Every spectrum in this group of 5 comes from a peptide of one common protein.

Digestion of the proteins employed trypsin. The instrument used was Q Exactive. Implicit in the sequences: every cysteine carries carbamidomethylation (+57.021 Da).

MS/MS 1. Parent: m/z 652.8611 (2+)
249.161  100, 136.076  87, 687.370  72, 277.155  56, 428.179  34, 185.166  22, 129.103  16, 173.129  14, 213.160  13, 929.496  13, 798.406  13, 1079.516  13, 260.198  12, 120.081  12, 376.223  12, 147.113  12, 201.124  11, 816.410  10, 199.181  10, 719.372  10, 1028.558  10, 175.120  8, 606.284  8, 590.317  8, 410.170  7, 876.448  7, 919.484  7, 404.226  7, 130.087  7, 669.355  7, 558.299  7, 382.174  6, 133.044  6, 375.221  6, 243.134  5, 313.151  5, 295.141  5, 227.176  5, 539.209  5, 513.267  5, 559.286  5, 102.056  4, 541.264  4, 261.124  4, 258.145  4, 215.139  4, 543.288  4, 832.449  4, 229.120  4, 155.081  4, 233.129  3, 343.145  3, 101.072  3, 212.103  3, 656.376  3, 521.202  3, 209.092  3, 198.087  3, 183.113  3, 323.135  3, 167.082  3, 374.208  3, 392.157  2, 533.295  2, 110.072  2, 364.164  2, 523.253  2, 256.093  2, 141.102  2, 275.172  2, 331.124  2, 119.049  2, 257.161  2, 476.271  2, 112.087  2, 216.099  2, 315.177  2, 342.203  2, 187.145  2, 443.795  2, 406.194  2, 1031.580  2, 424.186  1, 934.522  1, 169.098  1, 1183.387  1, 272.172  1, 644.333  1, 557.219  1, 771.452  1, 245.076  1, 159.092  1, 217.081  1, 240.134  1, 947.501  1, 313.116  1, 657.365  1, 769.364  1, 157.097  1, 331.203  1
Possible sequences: {"YIVIEPGGTDLK": "99%"}
Labelled peaks: {"249.161": "a2", "136.076": "Imm-Y", "687.370": "y7", "277.155": "b2", "428.179": "PGGTD internal", "185.166": "IV-CO internal", "129.103": "y1-H2O", "213.160": "IV internal", "929.496": "y9", "798.406": "y8-H2O", "260.198": "y2", "376.223": "b3", "147.113": "y1", "201.124": "DL-CO internal", "816.410": "y8", "1028.558": "y10", "590.317": "y6", "130.087": "y1-NH3", "669.355": "y7-H2O", "375.221": "y3", "243.134": "IE internal", "313.151": "PGGT internal", "102.056": "Imm-E", "541.264": "PGGTDL internal", "215.139": "IE-CO internal", "229.120": "DL internal", "155.081": "PG internal", "212.103": "PGG internal", "198.087": "GGT-H2O internal", "533.295": "y5", "331.124": "GGTD internal", "476.271": "y4", "216.099": "GGT internal", "342.203": "VIE internal", "217.081": "TD internal"}

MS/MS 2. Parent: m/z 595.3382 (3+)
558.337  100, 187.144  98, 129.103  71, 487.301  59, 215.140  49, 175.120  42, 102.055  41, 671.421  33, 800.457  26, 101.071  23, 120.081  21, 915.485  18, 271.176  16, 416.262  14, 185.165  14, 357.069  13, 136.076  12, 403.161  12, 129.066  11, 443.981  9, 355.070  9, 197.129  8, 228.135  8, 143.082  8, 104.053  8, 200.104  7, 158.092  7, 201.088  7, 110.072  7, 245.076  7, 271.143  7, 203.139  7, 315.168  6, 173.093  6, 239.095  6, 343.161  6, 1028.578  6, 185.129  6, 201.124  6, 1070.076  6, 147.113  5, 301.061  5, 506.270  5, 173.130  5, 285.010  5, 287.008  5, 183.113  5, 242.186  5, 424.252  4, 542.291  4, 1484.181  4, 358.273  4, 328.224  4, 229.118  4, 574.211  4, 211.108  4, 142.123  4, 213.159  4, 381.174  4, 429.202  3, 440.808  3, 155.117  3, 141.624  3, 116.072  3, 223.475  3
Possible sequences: {"TLLSNLNLDELAAQLR": "99%"}
Labelled peaks: {"558.337": "y5", "187.144": "a2", "487.301": "y4", "215.140": "b2", "175.120": "y1", "102.055": "Imm-E", "671.421": "y6", "101.071": "Imm-Q", "915.485": "y8", "271.176": "y2-NH3", "416.262": "y3", "197.129": "b2-H2O", "228.135": "NL internal", "143.082": "AA internal", "200.104": "AQ internal", "158.092": "y1-NH3", "245.076": "DE internal", "271.143": "AAQ internal", "315.168": "LSN internal", "343.161": "NLD internal", "1028.578": "y9", "185.129": "LA internal", "201.124": "LS internal", "173.130": "LS-CO internal", "183.113": "LS-H2O internal", "328.224": "b3", "229.118": "LD internal", "429.202": "DELA internal"}

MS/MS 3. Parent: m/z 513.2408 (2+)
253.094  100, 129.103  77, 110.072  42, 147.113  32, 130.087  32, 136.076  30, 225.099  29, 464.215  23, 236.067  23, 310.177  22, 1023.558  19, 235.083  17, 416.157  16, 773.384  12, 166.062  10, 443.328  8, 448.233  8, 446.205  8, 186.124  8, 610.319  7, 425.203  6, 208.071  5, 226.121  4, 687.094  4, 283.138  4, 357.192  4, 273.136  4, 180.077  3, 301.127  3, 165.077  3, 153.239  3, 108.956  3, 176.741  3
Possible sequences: {"DHYGKDYK": "99%"}
Labelled peaks: {"253.094": "b2", "129.103": "y1-H2O", "110.072": "Imm-H", "147.113": "y1", "130.087": "y1-NH3", "136.076": "Imm-Y", "225.099": "a2", "464.215": "YGKD internal", "310.177": "y2", "235.083": "b2-H2O", "416.157": "b3", "773.384": "y6", "186.124": "GK internal", "610.319": "y5", "425.203": "y3", "273.136": "HY-CO internal", "301.127": "HY internal"}

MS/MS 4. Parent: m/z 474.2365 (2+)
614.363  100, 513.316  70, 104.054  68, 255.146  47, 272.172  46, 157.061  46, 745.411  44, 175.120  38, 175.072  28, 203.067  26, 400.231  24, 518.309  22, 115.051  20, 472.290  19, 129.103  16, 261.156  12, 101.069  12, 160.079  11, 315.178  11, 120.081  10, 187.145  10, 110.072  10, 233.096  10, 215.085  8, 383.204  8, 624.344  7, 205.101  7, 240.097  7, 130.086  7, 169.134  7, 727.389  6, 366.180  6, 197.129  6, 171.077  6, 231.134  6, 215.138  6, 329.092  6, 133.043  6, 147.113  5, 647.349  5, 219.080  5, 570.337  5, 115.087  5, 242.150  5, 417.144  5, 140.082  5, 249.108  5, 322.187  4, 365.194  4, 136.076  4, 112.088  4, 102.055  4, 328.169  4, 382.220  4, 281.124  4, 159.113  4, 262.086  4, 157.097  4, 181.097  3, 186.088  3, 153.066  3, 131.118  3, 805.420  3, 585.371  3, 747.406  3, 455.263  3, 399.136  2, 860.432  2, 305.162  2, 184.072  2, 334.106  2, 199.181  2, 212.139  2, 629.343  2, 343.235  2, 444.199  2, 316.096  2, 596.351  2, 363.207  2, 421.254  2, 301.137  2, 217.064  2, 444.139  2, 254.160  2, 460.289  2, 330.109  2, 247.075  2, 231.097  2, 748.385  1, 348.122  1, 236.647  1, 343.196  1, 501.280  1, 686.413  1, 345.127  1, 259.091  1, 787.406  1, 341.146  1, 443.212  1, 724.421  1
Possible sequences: {"SDMTLQPR": "99%"}
Labelled peaks: {"614.363": "y5", "513.316": "y4", "104.054": "Imm-M", "255.146": "y2-NH3", "272.172": "y2", "745.411": "y6", "175.120": "y1", "175.072": "a2", "203.067": "b2", "400.231": "y3", "187.145": "TL-CO internal", "233.096": "MT internal", "215.085": "MT-H2O internal", "383.204": "y3-NH3", "205.101": "MT-CO internal", "727.389": "y6-H2O", "197.129": "TL-H2O internal", "215.138": "TL internal", "219.080": "DM-CO internal", "242.150": "LQ internal", "417.144": "b4-H2O", "112.088": "Imm-R-NH3", "382.220": "y3-H2O", "860.432": "y7", "334.106": "b3", "316.096": "b3-H2O", "596.351": "y5-H2O", "254.160": "y2-H2O", "247.075": "DM internal", "348.122": "DMT internal", "343.196": "TLQ internal"}

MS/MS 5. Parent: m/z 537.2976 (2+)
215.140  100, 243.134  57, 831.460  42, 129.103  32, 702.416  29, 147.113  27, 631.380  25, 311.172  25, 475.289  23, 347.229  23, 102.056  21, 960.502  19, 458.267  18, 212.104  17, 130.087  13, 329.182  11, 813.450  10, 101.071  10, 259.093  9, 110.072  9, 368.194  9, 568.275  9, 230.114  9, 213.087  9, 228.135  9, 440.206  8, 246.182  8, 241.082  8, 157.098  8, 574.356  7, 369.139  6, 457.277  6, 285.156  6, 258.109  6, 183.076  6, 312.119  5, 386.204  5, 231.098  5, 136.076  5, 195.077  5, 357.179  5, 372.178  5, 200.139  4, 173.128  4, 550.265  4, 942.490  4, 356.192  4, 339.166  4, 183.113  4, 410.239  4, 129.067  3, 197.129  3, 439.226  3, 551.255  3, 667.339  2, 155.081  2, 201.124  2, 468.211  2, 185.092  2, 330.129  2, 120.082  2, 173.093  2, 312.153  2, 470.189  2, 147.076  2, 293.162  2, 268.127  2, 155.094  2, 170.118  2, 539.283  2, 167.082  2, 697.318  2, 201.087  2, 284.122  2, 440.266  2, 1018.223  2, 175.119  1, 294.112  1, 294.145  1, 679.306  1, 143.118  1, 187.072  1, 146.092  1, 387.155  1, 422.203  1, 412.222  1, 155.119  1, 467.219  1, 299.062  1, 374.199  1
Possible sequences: {"IEEAGVQTVK": "99%"}
Labelled peaks: {"215.140": "a2", "243.134": "b2", "831.460": "y8", "129.103": "y1-H2O", "702.416": "y7", "147.113": "y1", "631.380": "y6", "311.172": "VQT-H2O internal", "475.289": "y4", "347.229": "y3", "102.056": "Imm-E", "960.502": "y9", "458.267": "y4-NH3", "212.104": "QT-H2O internal", "130.087": "y1-NH3", "329.182": "VQT internal", "813.450": "y8-H2O", "101.071": "Imm-Q", "259.093": "EE internal", "230.114": "QT internal", "228.135": "VQ internal", "246.182": "y2", "241.082": "EE-H2O internal", "157.098": "GV internal", "574.356": "y5", "457.277": "y4-H2O", "285.156": "GVQ internal", "258.109": "EAG internal", "183.076": "EA-H2O internal", "312.119": "EEA-H2O internal", "386.204": "GVQT internal", "231.098": "EE-CO internal", "357.179": "EAGV internal", "372.178": "b3", "200.139": "VQ-CO internal", "173.128": "TV-CO internal", "942.490": "y9-H2O", "356.192": "AGVQ internal", "183.113": "TV-H2O internal", "129.067": "AG internal", "201.124": "TV internal", "330.129": "EEA internal", "173.093": "EA-CO internal", "201.087": "EA internal"}

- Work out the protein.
  DNA-directed RNA polymerase subunit beta' (rpoC, A0AA87NRH8, Treponema medium).

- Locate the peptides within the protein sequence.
  YIVIEPGGTDLK (134-145), TLLSNLNLDELAAQLR (177-192), IEEAGVQTVK (836-845), SDMTLQPR (1080-1087), DHYGKDYK (1181-1188).

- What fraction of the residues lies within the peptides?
  54 of its 1444 residues (4%).